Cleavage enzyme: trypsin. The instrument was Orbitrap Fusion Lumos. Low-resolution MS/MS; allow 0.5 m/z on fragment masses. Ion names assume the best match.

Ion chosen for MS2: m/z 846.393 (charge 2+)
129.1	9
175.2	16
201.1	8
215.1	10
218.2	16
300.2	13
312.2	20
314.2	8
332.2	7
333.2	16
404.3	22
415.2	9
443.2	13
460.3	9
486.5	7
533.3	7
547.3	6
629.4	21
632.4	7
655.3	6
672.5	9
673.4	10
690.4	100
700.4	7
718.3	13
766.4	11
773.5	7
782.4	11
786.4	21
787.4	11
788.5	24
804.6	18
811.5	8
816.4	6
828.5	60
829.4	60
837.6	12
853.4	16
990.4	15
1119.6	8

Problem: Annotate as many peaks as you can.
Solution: 175.2 (y1), 312.2 (y2), 629.4 (y5), 766.4 (y6), 853.4 (y7), 990.4 (y8), 1119.6 (y9), 782.4 (y13²⁺), 460.3 (b4), 773.5 (y13-H2O²⁺), 443.2 (b4-NH3), 837.6 (precursor-H2O²⁺)

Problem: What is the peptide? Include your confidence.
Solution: KSEDIEHSHSTEHR
Reliability: near certain

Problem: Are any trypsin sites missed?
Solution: The peptide has 1, after K1.